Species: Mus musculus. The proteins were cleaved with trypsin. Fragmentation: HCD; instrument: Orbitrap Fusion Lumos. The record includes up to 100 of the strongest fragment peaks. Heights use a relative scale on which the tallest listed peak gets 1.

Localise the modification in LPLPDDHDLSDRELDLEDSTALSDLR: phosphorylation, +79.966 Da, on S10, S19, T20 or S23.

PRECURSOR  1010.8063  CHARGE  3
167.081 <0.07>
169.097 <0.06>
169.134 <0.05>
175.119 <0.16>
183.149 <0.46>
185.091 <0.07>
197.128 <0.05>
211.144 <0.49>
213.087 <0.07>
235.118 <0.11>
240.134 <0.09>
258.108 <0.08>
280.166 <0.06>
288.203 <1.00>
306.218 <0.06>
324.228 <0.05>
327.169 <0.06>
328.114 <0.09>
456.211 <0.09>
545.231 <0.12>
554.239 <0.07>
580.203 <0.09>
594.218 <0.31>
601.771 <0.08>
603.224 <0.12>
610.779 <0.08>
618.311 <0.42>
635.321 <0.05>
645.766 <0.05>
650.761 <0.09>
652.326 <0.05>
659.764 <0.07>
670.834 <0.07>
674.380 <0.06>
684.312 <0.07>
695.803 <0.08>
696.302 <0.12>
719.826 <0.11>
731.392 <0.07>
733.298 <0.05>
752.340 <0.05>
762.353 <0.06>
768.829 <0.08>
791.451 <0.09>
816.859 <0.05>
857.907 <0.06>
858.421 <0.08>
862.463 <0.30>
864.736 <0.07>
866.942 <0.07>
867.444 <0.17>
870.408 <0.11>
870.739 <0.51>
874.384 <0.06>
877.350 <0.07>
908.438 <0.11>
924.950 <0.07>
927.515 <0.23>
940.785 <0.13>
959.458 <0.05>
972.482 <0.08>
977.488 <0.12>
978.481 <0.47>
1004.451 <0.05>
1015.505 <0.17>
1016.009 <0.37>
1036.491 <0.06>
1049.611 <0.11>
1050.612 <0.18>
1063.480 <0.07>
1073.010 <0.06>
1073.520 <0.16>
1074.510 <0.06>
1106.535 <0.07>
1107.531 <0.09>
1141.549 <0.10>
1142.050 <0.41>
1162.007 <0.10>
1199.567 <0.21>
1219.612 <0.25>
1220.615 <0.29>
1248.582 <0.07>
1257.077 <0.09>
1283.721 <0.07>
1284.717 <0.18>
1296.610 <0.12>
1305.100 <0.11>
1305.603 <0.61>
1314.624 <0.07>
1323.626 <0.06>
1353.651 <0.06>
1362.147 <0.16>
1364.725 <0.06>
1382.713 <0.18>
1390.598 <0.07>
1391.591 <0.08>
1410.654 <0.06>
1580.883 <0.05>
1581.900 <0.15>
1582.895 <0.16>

The peptide is LPLPDDHDLS(+79.97)DRELDLEDSTALSDLR; the site is S10. What is seen for y8 at 862.463, y9 at 977.488 and y11 at 1219.612 fits S10 and does not fit S19. For y8 at 862.463, y9 at 977.488 and y11 at 1219.612, S10 gives a match and placement on T20 gives none. The modification must be on S10, not on S23, to fit y8 at 862.463, y9 at 977.488 and y11 at 1219.612.

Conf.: very strong
Ion assignments:
m/z 175.119: y1
m/z 183.149: a2
m/z 211.144: b2
m/z 288.203: y2
m/z 306.218: b3-H2O
m/z 324.228: b3
m/z 328.114: int. PDD
m/z 580.203: int. PDDHD
m/z 674.380: y6
m/z 858.421: y15-NH3²⁺
m/z 862.463: y8
m/z 866.942: y15²⁺
m/z 977.488: y9
m/z 978.481: b17-H3PO4²⁺
m/z 1015.505: y18-H3PO4²⁺
m/z 1016.009: y18-H3PO4²⁺ isotope
m/z 1073.010: y19-H3PO4²⁺
m/z 1106.535: y10
m/z 1107.531: y10 isotope
m/z 1141.549: y20-H3PO4²⁺
m/z 1219.612: y11
m/z 1220.615: y11 isotope
m/z 1305.100: y23-H3PO4²⁺
m/z 1305.603: b23-H2O²⁺